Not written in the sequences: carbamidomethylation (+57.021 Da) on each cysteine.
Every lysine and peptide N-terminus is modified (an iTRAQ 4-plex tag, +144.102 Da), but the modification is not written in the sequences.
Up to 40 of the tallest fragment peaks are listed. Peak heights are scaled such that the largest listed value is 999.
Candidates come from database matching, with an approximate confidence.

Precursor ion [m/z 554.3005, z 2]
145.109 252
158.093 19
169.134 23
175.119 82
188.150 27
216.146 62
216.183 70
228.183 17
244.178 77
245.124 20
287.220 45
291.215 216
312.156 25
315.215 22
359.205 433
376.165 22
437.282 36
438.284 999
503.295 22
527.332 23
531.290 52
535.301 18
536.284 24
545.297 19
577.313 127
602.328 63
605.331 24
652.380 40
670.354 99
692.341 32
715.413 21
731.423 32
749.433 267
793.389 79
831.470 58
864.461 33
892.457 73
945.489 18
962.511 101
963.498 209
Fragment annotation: 175.12 y1 | 577.31 y5 | 692.34 y6 | 793.39 y7 | 892.46 y8 | 216.15 b1 | 315.22 b2 | 531.29 b4 | 602.33 b5 | 715.41 b6 | 158.09 y1-17 | 245.12 y2-17 | 376.17 y3-17 | 188.15 a1 | 287.22 a2 | 503.30 a4 | 545.30 p-18^2 | 145.11 tag ion
Call: AVTDAIMSR
Match confidence: almost certain
Also possible: none
Mods: only the fixed ones
Chemical formula: C43[13C]3H82N13[15N]O15S
Error: -1.0 ppm
Matched intensity: 27%
Bonds covered: 7 of 8
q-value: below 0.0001
Protein match: E3 ubiquitin-protein ligase synoviolin (Syvn1, Q9DBY1)
Protein's organism: Mus musculus
Observed mass: 1106.586 Da

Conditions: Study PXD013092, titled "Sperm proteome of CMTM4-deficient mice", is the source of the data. Sample organism: Mus musculus. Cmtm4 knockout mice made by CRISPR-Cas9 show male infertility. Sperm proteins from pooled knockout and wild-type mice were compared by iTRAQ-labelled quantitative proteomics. Sample details: material: sperm; itraq mix: Cmtm4 knockout and wild type. Protease: trypsin. Acquired on Q Exactive.